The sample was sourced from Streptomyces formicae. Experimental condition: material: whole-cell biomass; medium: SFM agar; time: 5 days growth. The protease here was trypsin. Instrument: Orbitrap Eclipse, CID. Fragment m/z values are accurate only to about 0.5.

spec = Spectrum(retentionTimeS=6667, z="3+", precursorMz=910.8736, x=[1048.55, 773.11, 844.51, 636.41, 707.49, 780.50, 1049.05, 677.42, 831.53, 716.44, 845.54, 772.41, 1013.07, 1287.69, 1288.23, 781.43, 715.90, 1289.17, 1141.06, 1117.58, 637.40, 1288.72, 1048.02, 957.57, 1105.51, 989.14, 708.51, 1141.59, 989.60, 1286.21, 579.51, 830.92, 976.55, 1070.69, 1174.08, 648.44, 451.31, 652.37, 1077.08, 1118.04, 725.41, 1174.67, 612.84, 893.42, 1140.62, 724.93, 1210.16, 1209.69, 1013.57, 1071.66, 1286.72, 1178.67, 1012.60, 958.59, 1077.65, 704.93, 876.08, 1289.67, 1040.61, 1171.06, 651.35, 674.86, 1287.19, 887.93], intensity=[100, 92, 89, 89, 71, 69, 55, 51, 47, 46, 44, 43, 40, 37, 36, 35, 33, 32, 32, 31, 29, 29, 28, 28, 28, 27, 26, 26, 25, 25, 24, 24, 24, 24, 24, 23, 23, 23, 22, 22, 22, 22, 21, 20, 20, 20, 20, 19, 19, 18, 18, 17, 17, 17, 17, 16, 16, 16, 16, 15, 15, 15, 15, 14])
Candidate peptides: {"[+304.2071]-AYLGAPVEEITLVLLHAGGAK[+304.2071]": "very strong, 99%"}
Modified residues: a TMTpro tag on the N-terminus and a TMTpro tag on K21 | Elemental formula: C114[13C]14H210N26[15N]4O34 | Calculated mass: 2729.5977 Da | Error: +0.5 ppm | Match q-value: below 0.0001 | Organism: Streptomyces formicae
Annotation: b17 2+ 1048.55 | y6 844.51 | y4 636.41 | y5 707.49 | b5 780.50 | y6 M+1 845.54 | b12-H2O 2+ 772.41 | b16 2+ 1013.07 | b11-H2O 2+ 715.90 | b20 2+ 1141.06 | y4 M+1 637.40 | y7 957.57 | b8 or b19 2+ 1105.51 | y5 M+1 708.51 | y3 579.51 | b13 2+ 830.92 | b7 976.55 | y8 1070.69 | y1 451.31 | b3 652.37 | b18 2+ 1077.08 | b11 2+ 724.93 | y8 M+1 1071.66 | y20 2+ 1178.67 | a8 1077.65 | y16 3+ 651.35 | b10 2+ or y17 3+ 674.86